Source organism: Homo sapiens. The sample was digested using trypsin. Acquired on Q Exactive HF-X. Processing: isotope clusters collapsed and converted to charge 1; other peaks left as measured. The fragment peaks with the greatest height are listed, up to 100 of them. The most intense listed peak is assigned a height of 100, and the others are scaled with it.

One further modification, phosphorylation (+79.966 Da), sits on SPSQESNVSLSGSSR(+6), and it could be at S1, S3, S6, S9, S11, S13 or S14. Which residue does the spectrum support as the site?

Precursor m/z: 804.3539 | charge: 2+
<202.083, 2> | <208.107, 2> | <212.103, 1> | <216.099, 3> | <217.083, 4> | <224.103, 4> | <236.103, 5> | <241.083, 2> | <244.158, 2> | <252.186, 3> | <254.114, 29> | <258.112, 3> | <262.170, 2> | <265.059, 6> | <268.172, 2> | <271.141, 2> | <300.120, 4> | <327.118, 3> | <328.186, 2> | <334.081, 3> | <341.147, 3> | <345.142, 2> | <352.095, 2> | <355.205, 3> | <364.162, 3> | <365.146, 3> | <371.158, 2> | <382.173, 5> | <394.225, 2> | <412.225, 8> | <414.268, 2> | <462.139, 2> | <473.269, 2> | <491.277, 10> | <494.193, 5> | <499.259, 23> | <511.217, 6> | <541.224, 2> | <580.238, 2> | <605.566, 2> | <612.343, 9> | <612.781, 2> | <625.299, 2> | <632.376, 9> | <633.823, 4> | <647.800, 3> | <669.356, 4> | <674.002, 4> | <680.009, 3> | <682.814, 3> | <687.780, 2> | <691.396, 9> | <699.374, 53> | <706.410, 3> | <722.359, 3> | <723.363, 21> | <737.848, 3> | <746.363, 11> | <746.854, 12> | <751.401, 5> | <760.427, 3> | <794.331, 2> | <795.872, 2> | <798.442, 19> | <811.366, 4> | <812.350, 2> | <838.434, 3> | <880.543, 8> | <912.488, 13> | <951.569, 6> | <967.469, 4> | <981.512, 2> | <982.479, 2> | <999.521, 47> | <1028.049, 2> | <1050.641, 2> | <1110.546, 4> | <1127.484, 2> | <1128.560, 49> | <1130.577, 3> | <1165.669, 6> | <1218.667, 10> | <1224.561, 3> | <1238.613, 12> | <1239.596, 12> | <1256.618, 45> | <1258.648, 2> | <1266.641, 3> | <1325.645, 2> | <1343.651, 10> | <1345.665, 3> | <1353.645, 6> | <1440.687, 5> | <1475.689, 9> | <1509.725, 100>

S(ph)PSQESNVSLSGSSR(+6), with S1 as the site. Looking at b2 at 265.059 and y13 at 1343.651, the match is with S1, not with S3. Putting the modification on S1 matches y10 at 999.521, y11 at 1128.560 and y12 at 1256.618; putting it on S6 does not. Fits S1, not S9: y7 at 699.374, y10 at 999.521 and y11 at 1128.560.

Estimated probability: 0.99
Identified fragments:
268.172 y2
355.205 y3
412.225 y4
499.259 y5
612.343 y6
699.374 y7
798.442 y8
912.488 y9
999.521 y10
1128.560 y11
1256.618 y12
1343.651 y13
265.059 b2
352.095 b3
981.512 y10-H2O
1110.546 y11-H2O
1238.613 y12-H2O
1239.596 y12-NH3
1325.645 y13-H2O
254.114 b3-H3PO4
334.081 b3-H2O
382.173 b4-H3PO4
462.139 b4-H2O
511.217 b5-H3PO4
811.366 b8-H3PO4
202.083 int. SN
216.099 int. SQ
217.083 int. ES
345.142 int. SQE